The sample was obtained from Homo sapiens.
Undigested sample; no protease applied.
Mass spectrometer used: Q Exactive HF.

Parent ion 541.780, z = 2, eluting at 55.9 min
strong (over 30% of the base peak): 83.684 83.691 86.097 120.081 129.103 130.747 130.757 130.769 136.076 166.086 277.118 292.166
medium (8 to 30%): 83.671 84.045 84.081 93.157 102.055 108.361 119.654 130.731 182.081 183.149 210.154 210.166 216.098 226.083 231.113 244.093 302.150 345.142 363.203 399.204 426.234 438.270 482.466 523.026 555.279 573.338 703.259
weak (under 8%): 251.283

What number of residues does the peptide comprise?
It has 9 residues.

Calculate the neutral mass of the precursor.
1081.545 Da, i.e. (m/z − 1.00728) × 2.

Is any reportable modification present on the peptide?
None.

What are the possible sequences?
1. YKAPITNEF (0.99)

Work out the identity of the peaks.
120.081  immonium F
136.076  immonium Y
166.086  y1
277.118  y2-H2O
86.097  immonium L/I
292.166  b2
573.338  b5
345.142  internal TNE
84.081  immonium K-NH3
363.203  b3
84.045  immonium E-H2O
102.055  immonium E
426.234  internal PITN
555.279  internal PITNE

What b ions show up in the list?
b2, b3 and b5.

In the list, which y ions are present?
y1.

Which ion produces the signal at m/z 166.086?
m/z 166.086 corresponds to y1, i.e. the last residue (F), charge 1+.